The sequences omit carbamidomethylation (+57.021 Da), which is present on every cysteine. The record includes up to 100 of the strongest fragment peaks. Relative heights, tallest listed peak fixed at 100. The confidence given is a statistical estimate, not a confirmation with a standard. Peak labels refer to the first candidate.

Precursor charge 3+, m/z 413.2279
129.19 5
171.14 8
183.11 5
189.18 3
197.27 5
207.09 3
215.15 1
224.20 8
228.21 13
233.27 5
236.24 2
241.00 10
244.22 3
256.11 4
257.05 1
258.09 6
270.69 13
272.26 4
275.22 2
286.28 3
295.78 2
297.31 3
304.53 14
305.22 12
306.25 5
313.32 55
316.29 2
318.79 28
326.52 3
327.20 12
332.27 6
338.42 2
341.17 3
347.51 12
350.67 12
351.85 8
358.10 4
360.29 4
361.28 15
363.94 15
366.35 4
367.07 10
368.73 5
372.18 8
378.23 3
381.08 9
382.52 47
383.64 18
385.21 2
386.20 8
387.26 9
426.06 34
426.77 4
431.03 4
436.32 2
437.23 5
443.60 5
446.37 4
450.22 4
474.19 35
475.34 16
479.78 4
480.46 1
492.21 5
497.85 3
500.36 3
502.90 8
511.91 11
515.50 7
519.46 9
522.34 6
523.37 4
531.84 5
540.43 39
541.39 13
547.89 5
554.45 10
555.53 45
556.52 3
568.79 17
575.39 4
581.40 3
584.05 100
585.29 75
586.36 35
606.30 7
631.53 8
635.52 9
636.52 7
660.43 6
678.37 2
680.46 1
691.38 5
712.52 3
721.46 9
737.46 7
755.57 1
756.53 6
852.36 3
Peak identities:
  361.28 y2
  474.19 y3
  555.53 y9++
  584.05 y10++
  386.20 b4
  540.43 b6
  270.69 b6++
  327.20 b7++
  382.52 b8++
  541.39 b6 M+1
Suggested sequence: AGKEPGLQ[-17.0265]IWR
Est. probability: 0.90
Modified residues: ammonia loss on Q8 | Molecular formula: C57H88N16O15 | Calculated mass: 1236.6615 Da | Explained intensity: 31% | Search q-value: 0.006 | Order not shown by the fragments: K3-E4, P5-G6, W10-R11

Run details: organism=Homo sapiens. Sample conditions: material: blood plasma, immunodepleted of 14 abundant proteins. The protease used was trypsin. Instrument: LTQ Orbitrap Elite (fragmentation by CID). Expect fragment mass errors of up to 0.5 m/z.